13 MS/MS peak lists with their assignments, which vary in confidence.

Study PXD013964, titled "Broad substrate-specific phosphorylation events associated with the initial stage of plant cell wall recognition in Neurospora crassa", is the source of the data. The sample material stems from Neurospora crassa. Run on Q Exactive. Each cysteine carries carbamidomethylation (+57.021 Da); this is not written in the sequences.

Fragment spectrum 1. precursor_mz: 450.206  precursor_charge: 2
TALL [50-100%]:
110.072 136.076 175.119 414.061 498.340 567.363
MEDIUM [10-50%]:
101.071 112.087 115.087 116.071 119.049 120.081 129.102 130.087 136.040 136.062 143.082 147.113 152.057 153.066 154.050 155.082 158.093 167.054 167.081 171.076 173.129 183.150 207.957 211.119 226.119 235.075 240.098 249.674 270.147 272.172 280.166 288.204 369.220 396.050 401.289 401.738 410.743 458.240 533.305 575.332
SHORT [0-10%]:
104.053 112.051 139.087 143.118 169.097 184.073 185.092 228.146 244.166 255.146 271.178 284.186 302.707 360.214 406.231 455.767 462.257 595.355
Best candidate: SM[Oxidation]S[Phospho]PLLR
Probability: 0.99
Chemical formula: C34H63N10O14PS
Calculated mass: 898.3984 Da
Cleavages seen: 5 of 6
Observed mass: 898.397 Da
Peak labels:
ion	m/z
imm(M)	104.053
imm(R-NH3)	112.087
y1-NH3	158.093
b2-CH4SO	171.076
y1	175.119
b2	235.075
y4²⁺	249.674
y2-NH3	271.178
y5-H3PO4²⁺	284.186
y2	288.204
y3	401.289
y4	498.340
y5-H3PO4	567.363

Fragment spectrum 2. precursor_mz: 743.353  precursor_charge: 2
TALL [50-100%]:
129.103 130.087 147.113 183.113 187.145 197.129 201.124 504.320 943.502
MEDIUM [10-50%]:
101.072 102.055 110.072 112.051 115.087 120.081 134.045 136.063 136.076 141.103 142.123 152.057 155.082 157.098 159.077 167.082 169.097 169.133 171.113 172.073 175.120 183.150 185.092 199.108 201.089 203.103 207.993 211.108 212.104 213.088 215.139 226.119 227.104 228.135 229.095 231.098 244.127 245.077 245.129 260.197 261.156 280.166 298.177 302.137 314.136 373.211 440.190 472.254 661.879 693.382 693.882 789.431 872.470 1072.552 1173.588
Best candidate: ITTEAT[Phospho]GNNPFLK
Probability: 0.99
Chemical formula: C62H101N16O24P
Calculated mass: 1484.6912 Da
Cleavages seen: 5 of 12
Observed mass: 1484.691 Da
Peak labels:
ion	m/z
imm(E)	102.055
imm(F)	120.081
y1-H2O	129.103
y1-NH3	130.087
y1	147.113
a2	187.145
b2-H2O	197.129
b2	215.139
y2	260.197
b3-H2O	298.177
internal TEA	302.137
y9-H3PO4²⁺	472.254
y4	504.320
y7	789.431
y8-H3PO4	872.470
y9-H3PO4	943.502
y10-H3PO4	1072.552
y11-H3PO4	1173.588

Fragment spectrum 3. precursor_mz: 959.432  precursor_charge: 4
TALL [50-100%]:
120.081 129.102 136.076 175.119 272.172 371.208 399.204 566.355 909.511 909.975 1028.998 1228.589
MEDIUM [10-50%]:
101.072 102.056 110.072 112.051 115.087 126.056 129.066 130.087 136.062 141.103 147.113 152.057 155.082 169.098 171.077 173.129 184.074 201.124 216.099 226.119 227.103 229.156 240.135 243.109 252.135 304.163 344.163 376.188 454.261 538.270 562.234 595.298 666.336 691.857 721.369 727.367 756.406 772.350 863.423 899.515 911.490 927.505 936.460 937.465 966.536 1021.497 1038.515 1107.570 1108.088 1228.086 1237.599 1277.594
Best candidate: no peptide assigned
Observed mass: 3833.699 Da

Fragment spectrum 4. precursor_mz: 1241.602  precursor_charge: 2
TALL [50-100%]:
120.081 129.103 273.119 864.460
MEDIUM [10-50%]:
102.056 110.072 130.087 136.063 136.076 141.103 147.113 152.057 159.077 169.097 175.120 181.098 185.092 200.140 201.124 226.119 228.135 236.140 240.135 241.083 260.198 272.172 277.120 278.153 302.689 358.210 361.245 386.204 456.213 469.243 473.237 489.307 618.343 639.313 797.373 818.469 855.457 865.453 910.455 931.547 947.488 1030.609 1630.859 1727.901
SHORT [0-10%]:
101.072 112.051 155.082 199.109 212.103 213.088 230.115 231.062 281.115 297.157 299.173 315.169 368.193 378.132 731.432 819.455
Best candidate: SANLSTT[Phospho]PPTGSEEVLSLEQTIK
Probability: 0.75
Runners-up: SANLST[Phospho]TPPTGSEEVLSLEQTIK (prob. 0.20)
Observed mass: 2481.189 Da
Peak labels, taking the likeliest candidate:
ion	m/z
imm(Q)	101.072
imm(E)	102.056
y1-H2O	129.103
y1-NH3	130.087
y1	147.113
b2	159.077
internal PT-H2O	181.098
internal PT	199.109
internal NL-CO	200.140
internal LS	201.124
internal QT-H2O	212.103
internal NL	228.135
internal QT	230.115
y2	260.198
b3	273.119
internal NLS-H2O	297.157
internal ANL	299.173
internal NLS	315.169
a4	358.210
y3	361.245
b4-H2O	368.193
b4	386.204
b5-NH3	456.213
b5	473.237
y4	489.307
y5	618.343
y6	731.432
y7	818.469
y16-H2O²⁺	855.457
y16²⁺	864.460
y8	931.547
y9	1030.609
y15	1630.859
y16	1727.901

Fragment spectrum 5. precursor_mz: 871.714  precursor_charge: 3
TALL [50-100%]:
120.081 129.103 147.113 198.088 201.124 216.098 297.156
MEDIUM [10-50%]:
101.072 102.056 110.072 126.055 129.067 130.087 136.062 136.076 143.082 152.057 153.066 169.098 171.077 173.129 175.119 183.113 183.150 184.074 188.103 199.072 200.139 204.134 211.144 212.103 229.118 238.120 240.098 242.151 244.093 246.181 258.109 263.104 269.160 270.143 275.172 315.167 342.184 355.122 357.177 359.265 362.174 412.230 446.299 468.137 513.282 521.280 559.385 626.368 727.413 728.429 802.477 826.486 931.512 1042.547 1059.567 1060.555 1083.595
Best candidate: NTVFDLEGS[Phospho]DDEQEQVTLTHAGK
Probability: 0.99
Chemical formula: C106H166N29O46P
Calculated mass: 2612.1279 Da
Cleavages seen: 11 of 22
Observed mass: 2612.120 Da
Peak labels:
ion	m/z
imm(Q)	101.072
imm(E)	102.056
imm(H)	110.072
imm(F)	120.081
internal AG	129.067
y1-H2O	129.103
y1-NH3	130.087
y1	147.113
internal TV-CO	173.129
internal TV-H2O	183.113
a2	188.103
b2-H2O	198.088
b2-NH3	199.072
internal TV	201.124
y2	204.134
b2	216.098
internal DL	229.118
internal EQ-H2O	240.098
internal EQ	258.109
internal FD	263.104
y3	275.172
b3-H2O	297.156
b3	315.167
internal EQV	357.177
internal VFD	362.174
y4	412.230
y5	513.282
y6	626.368
y7	727.413
y7 iso1	728.429
y8	826.486
y10	1083.595

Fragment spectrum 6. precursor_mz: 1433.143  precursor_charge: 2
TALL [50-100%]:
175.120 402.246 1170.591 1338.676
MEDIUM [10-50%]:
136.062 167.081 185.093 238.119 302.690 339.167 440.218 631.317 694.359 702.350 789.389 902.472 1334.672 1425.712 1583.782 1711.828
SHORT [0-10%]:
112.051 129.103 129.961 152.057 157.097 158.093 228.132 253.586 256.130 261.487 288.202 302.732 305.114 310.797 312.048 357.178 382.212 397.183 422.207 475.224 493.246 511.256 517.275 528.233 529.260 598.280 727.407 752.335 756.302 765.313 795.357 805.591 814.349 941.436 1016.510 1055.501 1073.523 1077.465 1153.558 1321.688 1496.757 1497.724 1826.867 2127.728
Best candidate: unknown
Observed mass: 2864.271 Da

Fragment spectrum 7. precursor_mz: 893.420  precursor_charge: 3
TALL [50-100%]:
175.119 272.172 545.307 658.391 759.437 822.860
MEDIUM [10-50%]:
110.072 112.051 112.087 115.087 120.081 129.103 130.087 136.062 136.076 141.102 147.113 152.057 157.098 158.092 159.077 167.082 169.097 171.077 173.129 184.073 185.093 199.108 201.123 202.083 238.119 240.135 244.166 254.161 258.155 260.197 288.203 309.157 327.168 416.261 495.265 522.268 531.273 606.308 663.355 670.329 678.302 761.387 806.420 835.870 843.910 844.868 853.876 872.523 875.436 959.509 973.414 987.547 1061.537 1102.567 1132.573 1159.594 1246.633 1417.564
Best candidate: unidentified
Observed mass: 2677.238 Da

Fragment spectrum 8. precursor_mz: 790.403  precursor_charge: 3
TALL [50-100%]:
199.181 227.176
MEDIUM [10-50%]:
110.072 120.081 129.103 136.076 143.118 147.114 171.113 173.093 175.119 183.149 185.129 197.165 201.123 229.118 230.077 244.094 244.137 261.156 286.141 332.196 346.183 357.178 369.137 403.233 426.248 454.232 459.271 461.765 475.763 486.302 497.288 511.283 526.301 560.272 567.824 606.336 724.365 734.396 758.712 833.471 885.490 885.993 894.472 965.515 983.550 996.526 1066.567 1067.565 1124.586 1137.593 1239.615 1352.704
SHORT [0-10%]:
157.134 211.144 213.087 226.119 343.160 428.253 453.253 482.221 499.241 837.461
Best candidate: S[Phospho]RSKGPGGGLAAIATAGLGTYAANK
Probability: 0.90
Runners-up: SRS[Phospho]KGPGGGLAAIATAGLGTYAANK (prob. 0.10)
Chemical formula: C98H166N31O35P
Calculated mass: 2368.1900 Da
Cleavages seen: 11 of 24
Observed mass: 2368.187 Da
Peak labels, taking the likeliest candidate:
ion	m/z
y1-H2O	129.103
imm(Y)	136.076
y1	147.114
y2	261.156
y3	332.196
y4	403.233
b11-H3PO4²⁺	475.763
b12-H3PO4²⁺	511.283
b12²⁺	560.272
b13-H3PO4²⁺	567.824
y7	724.365
y8	837.461
y9	894.472
y10	965.515
y11	1066.567
y11 iso1	1067.565
y12	1137.593

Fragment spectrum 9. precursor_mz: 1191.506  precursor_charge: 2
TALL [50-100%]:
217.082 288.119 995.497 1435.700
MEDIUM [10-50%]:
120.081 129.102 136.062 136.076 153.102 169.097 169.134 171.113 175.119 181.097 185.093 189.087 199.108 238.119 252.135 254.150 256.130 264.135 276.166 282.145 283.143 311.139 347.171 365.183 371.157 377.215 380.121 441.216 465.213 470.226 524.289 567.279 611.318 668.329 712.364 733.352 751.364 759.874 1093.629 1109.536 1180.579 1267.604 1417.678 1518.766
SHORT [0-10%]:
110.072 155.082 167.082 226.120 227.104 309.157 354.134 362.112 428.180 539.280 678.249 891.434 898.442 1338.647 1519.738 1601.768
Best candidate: SEAVT[Phospho]PTT[Phospho]PASANPWTSFTTR
Probability: 0.98
Chemical formula: C97H150N26O40P2
Calculated mass: 2380.9978 Da
Cleavages seen: 15 of 20
Observed mass: 2380.997 Da
Peak labels:
ion	m/z
imm(F)	120.081
internal PA	169.097
internal AV	171.113
y1	175.119
internal PT-H2O	181.097
a2	189.087
internal PT	199.108
b2	217.082
internal PAS-H2O	238.119
internal PAS	256.130
y2	276.166
internal ANP	283.143
b3	288.119
internal T[Phospho]PT-H2O	362.112
y3	377.215
internal T[Phospho]PT	380.121
internal PASAN	441.216
b5-H3PO4	470.226
y4	524.289
b6-H3PO4	567.279
y5	611.318
b7-H3PO4	668.329
y6	712.364
y14-H3PO4²⁺	759.874
y7	898.442
y8	995.497
y9	1109.536
y10	1180.579
y11	1267.604
y12	1338.647
y13-H2O	1417.678
y13	1435.700

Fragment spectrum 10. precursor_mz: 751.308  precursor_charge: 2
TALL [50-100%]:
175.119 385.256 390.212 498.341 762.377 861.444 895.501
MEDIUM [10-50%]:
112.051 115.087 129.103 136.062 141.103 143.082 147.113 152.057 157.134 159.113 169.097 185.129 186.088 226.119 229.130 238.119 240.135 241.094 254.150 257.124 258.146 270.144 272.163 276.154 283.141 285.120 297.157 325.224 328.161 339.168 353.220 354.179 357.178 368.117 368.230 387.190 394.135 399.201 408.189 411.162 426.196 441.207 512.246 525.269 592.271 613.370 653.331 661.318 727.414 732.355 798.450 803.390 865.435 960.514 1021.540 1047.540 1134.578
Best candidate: S[Phospho]NTGS[Phospho]PANDLPLR
Probability: 0.90
Runners-up: SNT[Phospho]GS[Phospho]PANDLPLR (prob. 0.05)
Chemical formula: C55H94N18O27P2
Calculated mass: 1500.6011 Da
Cleavages seen: 7 of 12
Observed mass: 1500.601 Da
Peak labels, taking the likeliest candidate:
ion	m/z
y1	175.119
internal PAN	283.141
b3-H3PO4	285.120
y3-NH3	368.230
y3	385.256
y4	498.341
y5	613.370
y6	727.414
y7	798.450
y8	895.501
y10-H3PO4	1021.540

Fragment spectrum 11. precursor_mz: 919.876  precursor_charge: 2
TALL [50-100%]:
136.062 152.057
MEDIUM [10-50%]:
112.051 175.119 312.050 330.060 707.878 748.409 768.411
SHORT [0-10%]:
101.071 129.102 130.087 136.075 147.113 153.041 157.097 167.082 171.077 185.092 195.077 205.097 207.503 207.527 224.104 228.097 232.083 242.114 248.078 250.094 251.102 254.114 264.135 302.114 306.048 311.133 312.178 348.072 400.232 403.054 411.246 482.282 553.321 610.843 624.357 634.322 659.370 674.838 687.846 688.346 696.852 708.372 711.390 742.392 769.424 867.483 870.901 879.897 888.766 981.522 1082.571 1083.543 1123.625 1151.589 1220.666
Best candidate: YSS[Phospho]TAS[Phospho]TNVGSAAAVHR
Probability: 0.50
Runners-up: YSST[Phospho]AS[Phospho]TNVGSAAAVHR (prob. 0.20); YSS[Phospho]T[Phospho]ASTNVGSAAAVHR (prob. 0.10); YS[Phospho]STAS[Phospho]TNVGSAAAVHR (prob. 0.10)
Observed mass: 1837.737 Da
Peak labels, taking the likeliest candidate:
ion	m/z
imm(Y)	136.075
y1	175.119
b2	251.102
y2	312.178
y3	411.246
y4	482.282
y5	553.321
y6	624.357
y7	711.390
y8	768.411
y8 iso1	769.424
y9	867.483
y10	981.522
y11	1082.571
y12-H3PO4	1151.589

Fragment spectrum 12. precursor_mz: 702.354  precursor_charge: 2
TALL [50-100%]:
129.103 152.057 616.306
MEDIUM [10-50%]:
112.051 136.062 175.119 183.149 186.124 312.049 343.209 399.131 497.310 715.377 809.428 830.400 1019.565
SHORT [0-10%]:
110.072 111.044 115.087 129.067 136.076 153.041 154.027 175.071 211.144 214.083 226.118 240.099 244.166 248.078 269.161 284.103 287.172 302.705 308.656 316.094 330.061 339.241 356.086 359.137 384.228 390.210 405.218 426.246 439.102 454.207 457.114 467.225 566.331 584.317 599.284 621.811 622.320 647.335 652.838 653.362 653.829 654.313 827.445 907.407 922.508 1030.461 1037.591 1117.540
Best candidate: TGKPIPQS[Phospho]ATPAR
Probability: 0.98
Chemical formula: C57H99N18O21P
Calculated mass: 1402.6970 Da
Cleavages seen: 5 of 12
Observed mass: 1402.693 Da
Peak labels:
ion	m/z
y1	175.119
b3-H2O	269.161
b3	287.172
internal KPI	339.241
y3	343.209
b4	384.228
y8-H3PO4²⁺	405.218
y4-H2O	426.246
y8²⁺	454.207
b5	497.310
y6-H3PO4	584.317
prec-H3PO4²⁺	653.362
y8-H3PO4	809.428
y8	907.407
y9-H3PO4	922.508
y10-H3PO4	1019.565
y10	1117.540

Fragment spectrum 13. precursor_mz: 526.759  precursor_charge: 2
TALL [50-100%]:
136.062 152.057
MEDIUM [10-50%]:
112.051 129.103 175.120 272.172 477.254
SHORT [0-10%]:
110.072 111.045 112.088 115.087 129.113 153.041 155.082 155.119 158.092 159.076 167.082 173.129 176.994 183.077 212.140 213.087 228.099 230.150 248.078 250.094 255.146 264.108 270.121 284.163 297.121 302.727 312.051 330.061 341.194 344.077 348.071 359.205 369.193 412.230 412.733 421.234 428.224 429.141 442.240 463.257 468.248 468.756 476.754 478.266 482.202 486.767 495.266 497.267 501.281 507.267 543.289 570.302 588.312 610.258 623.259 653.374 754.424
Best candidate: LSTKPS[Phospho]SPR
Probability: 0.50
Runners-up: LSTKPSS[Phospho]PR (prob. 0.40)
Observed mass: 1051.503 Da
Peak labels, taking the likeliest candidate:
ion	m/z
imm(R-NH3)	112.088
imm(R)	129.113
y1-NH3	158.092
a2	173.129
y1	175.120
y2-NH3	255.146
y2	272.172
b3-H2O	284.163
y3-H2O	341.194
y3	359.205
y8-H3PO4²⁺	421.234
y4-H3PO4	428.224
y5	623.259
y6-H3PO4	653.374
y7-H3PO4	754.424